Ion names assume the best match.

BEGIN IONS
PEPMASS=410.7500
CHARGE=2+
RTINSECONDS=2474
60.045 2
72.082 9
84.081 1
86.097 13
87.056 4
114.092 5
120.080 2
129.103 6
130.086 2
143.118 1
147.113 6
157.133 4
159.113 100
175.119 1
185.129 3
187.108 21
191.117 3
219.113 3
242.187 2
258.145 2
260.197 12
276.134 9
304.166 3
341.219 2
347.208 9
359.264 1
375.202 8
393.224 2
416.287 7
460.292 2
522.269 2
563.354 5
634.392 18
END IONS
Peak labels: 147.113 [y1 +K], 260.197 [y2 +L], 359.264 [y3 +V], 416.287 [y4 +G], 563.354 [y5 +F], 634.392 [y6 +A], 187.108 [b2 +SV], 258.145 [b3 +A], 129.103 [y1-18], 130.086 [y1-17], 242.187 [y2-18], 60.045 [a1], 159.113 [a2], 191.117 [int(AF-28)], 219.113 [int(AF)], 276.134 [int(AFG)], 304.166 [int(FGV)], 375.202 [int(VAFG)], 72.082 [immonium V], 84.081 [immonium K-17], 86.097 [immonium L/I], 120.080 [immonium F]
Proposed peptide: SVAFGVLK - near certain, 99%
Modifications: none
Monoisotopic mass: 819.4854 Da
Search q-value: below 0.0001
From protein: Succinate dehydrogenase iron-sulfur protein (sdhB, Q0RE26)
Organism: Frankia alni
Observed mass: 819.485 Da

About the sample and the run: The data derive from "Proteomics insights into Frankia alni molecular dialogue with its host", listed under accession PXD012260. Taxon: Frankia alni ACN14a. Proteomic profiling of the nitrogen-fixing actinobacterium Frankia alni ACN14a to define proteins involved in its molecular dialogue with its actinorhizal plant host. Sample details: strain: ACN14a. The proteins had been digested by trypsin. Note that the instrument was Q Exactive.